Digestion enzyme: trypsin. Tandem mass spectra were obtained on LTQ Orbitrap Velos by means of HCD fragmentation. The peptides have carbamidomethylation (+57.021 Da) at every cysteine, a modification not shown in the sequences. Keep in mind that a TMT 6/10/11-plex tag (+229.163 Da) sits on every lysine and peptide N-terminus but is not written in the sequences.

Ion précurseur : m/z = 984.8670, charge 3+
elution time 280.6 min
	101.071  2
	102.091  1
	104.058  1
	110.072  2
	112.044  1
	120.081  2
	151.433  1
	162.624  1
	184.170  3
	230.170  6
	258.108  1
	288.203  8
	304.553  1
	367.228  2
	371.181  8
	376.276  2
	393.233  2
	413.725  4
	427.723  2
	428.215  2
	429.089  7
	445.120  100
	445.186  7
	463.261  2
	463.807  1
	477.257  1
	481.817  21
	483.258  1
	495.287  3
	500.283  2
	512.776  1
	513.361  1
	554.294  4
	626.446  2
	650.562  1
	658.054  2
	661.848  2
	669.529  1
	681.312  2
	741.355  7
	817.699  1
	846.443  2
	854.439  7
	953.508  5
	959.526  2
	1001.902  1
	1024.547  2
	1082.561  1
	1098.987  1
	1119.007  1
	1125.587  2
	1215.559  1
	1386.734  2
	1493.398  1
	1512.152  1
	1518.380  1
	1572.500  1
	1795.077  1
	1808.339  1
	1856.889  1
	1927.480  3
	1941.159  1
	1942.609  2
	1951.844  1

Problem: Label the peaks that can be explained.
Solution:
288.203,y2 +LR
500.283,y4 +PD
846.443,y7 +FQA
959.526,y8 +L
1386.734,y12
367.228,b1 +H
495.287,b2 +Q
741.355,b4 +MD
371.181,b4^2+
854.439,b5 +L
427.723,b5^2+
953.508,b6 +V
477.257,b6^2+
1024.547,b7 +A
512.776,b7^2+
1125.587,b8 +T
483.258,y4-NH3
554.294,y5-NH3
428.215,int. GLQE
101.071,immonium Q
110.072,immonium H
120.081,immonium F
230.170,tag ion

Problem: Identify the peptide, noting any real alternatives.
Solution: HQMDLVATLSQLGLQELFQAPDLR (confident)